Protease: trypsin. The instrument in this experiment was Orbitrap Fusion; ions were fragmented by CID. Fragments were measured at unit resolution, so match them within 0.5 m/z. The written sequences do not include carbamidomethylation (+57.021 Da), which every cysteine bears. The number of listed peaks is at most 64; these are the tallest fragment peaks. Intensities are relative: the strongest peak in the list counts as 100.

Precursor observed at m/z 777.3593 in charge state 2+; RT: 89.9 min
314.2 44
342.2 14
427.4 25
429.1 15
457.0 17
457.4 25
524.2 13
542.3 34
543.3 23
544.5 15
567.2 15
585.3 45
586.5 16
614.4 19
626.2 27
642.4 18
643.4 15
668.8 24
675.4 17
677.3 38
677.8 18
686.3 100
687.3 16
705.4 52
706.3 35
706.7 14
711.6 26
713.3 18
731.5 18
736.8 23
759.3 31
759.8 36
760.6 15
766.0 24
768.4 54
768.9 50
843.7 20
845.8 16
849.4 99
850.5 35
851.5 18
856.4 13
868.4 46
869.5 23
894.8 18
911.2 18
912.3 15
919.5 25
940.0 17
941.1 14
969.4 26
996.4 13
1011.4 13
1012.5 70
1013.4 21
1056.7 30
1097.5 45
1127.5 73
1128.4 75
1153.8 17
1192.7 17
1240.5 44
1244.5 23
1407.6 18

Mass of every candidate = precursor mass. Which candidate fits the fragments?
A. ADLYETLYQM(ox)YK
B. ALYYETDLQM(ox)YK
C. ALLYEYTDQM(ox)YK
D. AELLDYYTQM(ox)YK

D; AELLDYYTQM(ox)YK.

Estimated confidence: 99%
Assigned peaks:
b3	314.2
b4	427.4
b5-H2O	524.2
b5	542.3
y4	585.3
y10^2	677.3
y5	686.3
y5 iso1	687.3
b6	705.4
p-H2O^2	768.4
y6	849.4
y6 iso1	850.5
b7	868.4
b7 iso1	869.5
b8	969.4
y7	1012.5
y7 iso1	1013.4
b9	1097.5
y8	1127.5
y9	1240.5
b10	1244.5
b11	1407.6